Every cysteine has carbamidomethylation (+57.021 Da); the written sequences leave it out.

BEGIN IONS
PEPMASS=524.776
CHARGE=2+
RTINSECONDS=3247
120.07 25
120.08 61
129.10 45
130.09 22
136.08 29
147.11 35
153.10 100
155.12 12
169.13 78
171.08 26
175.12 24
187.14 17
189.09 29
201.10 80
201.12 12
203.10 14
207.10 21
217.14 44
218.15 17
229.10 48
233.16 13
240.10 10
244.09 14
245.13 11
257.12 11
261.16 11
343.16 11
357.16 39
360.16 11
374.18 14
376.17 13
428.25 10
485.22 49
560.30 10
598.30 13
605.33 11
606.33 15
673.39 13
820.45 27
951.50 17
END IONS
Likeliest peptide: PMFLDQVAK
Match probability: 0.99
Modified residues: none
Monoisotopic mass: 1047.5423 Da
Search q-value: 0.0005
Taxon: Mus musculus
Specificity: one end was not made by the enzyme
Ion assignments: 120.08 [immonium F], 129.10 [y1-H2O], 130.09 [y1-NH3], 147.11 [y1], 201.10 [a2], 201.12 [y2-NH3], 218.15 [y2], 229.10 [b2], 343.16 [int(DQV)], 376.17 [b3], 428.25 [y4-NH3], 560.30 [y5], 673.39 [y6], 820.45 [y7], 951.50 [y8]

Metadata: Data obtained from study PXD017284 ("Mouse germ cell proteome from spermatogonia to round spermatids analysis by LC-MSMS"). Biological source: Mus musculus. The proteins underwent trypsin digestion. The measurements used Q Exactive HF as the mass spectrometer and HCD for fragmentation.